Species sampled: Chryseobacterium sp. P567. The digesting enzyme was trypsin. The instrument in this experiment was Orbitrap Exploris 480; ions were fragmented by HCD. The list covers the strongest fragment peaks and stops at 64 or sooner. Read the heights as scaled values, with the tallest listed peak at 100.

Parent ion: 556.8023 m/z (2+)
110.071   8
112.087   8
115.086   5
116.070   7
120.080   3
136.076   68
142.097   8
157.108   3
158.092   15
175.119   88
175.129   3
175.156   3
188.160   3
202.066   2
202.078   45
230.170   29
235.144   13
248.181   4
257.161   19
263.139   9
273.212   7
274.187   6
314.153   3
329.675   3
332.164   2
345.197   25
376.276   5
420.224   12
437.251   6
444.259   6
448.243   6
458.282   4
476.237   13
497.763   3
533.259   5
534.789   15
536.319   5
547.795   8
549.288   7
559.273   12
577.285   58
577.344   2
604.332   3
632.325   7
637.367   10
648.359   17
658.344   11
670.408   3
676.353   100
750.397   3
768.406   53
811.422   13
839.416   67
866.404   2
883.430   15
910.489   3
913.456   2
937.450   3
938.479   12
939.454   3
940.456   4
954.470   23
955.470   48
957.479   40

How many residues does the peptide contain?
7 residues in total.

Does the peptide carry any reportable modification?
Yes, the peptide has a TMT 6/10/11-plex tag on the N-terminus.

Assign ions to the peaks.
y1 = 175.119 | y2 = 274.187 | y3 = 437.251 | y4 = 536.319 | y5 = 637.367 | y6 = 768.406 | b1 = 345.197 | b2 = 476.237 | b3 = 577.285 | b4 = 676.353 | b5 = 839.416 | b6 = 938.479 | y1-H2O = 157.108 | y1-NH3 = 158.092 | y2-NH3 = 257.161 | y3-NH3 = 420.224 | y6-H2O = 750.397 | b3-H2O = 559.273 | b4-H2O = 658.344 | a2 = 448.243 | a3 = 549.288 | a4 = 648.359 | a5 = 811.422 | a6 = 910.489 | prec-H2O²⁺ = 547.795 | int. VY-CO = 235.144 | int. VY = 263.139 | int. MTV-H2O = 314.153 | int. MTV = 332.164 | Imm-R-NH3 = 112.087 | Imm-Y = 136.076 | tag ion = 230.170

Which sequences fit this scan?
(tmt)-DMTVYVR
Confidence in the match: 99%
Alternative assignments: none

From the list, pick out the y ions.
y1, y2, y3, y4, y5 and y6.

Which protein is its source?
Ligase-associated DNA damage response DEXH box helicase (EU348_10645, A0A411DMN6, Chryseobacterium indologenes), residues 532 to 538; the same sequence is also encoded elsewhere (other genes: 2).

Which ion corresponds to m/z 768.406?
The peak at m/z 768.406 is assigned to y6, which represents the last 6 residues (MTVYVR), charge 1+.

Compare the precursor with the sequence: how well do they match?
The theoretical value, m/z 556.8022, yields a relative error of +0.2 ppm.